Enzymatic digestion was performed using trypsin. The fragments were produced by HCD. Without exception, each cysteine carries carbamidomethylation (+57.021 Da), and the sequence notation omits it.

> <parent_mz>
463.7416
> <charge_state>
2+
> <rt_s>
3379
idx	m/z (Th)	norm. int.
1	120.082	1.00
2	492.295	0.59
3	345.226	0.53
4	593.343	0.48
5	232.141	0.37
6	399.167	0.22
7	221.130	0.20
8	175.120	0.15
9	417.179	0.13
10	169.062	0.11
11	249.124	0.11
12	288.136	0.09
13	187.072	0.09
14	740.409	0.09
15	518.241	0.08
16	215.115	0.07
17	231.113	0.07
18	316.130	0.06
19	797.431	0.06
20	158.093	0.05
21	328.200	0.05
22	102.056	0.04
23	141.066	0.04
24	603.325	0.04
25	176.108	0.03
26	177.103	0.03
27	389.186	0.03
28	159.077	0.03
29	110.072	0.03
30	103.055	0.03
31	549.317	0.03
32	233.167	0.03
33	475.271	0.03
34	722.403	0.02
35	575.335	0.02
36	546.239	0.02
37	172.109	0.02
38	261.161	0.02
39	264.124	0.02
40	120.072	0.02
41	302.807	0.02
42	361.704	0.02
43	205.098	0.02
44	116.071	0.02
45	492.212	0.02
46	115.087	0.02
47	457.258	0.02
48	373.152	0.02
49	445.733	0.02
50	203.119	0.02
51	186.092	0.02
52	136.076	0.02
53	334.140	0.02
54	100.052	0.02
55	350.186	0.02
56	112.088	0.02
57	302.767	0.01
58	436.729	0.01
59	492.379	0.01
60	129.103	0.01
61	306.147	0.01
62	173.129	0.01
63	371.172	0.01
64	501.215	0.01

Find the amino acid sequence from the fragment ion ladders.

With a charge of 2+, the precursor at m/z 463.7416 amounts to 925.469 Da as a neutral molecule.

From the C-terminus, the y series, with water plus one proton (19.018) as its origin:
y1 175.120: +156.102 = R
y2 232.141: +57.021 = G
y3 345.226: +113.085 = L/I
y4 492.295: +147.069 = F
y5 593.343: +101.048 = T
y6 740.409: +147.066 = F
y7 797.431: +57.022 = G
From the last y ion to the whole peptide (MH+): 129.04 = E

The b series is read from the N-terminus and starts from a proton (1.007):
b ion 187.072: +186.065 = a gap, perhaps W, or A + D, or E + G
b ion 334.140: +147.068 = F

Matched peptide: EGFTFLGR. Calculated mass: 925.466 Da. The mass differences alone cannot distinguish L from I.

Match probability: 0.99
Fragment matches:
mz,ion
102.056,a1
112.088,immonium R-NH3
120.082,immonium F
158.093,y1-NH3
159.077,a2
169.062,b2-H2O
175.120,y1
177.103,GF-CO internal
187.072,b2
205.098,GF internal
215.115,y2-NH3
221.130,FT-CO internal
231.113,FT-H2O internal
232.141,y2
233.167,FL-CO internal
249.124,FT internal
261.161,FL internal
306.147,a3
316.130,b3-H2O
328.200,y3-NH3
334.140,b3
345.226,y3
361.704,y6-H2O^2
417.179,b4-H2O
475.271,y4-NH3
492.295,y4
575.335,y5-H2O
593.343,y5
722.403,y6-H2O
740.409,y6
797.431,y7